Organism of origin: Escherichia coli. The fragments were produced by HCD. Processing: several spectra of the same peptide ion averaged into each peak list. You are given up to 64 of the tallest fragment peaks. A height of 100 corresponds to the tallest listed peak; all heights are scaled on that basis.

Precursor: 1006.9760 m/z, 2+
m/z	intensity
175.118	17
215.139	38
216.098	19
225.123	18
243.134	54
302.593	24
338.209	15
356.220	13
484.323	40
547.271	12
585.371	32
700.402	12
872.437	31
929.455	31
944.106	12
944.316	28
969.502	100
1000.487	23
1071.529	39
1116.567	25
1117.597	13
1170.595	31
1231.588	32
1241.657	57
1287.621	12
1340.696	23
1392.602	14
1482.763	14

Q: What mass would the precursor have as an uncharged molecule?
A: 2011.937 Da, obtained as 2 × (m/z − 1.00728).

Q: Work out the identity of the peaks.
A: y1+ at 175.118, a2+ at 215.139, internal SQ at 216.098, b2-H2O+ at 225.123, b2+ at 243.134, b3-H2O+ at 338.209, b3+ at 356.220, y4+ at 484.323, y5+ at 585.371, y6+ at 700.402, y8+ at 872.437, y9+ at 969.502, y10+ at 1116.567, y11+ at 1231.588

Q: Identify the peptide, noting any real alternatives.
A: ELLSQY(+47.98)DFPGDDTPIVR
P(correct): 99%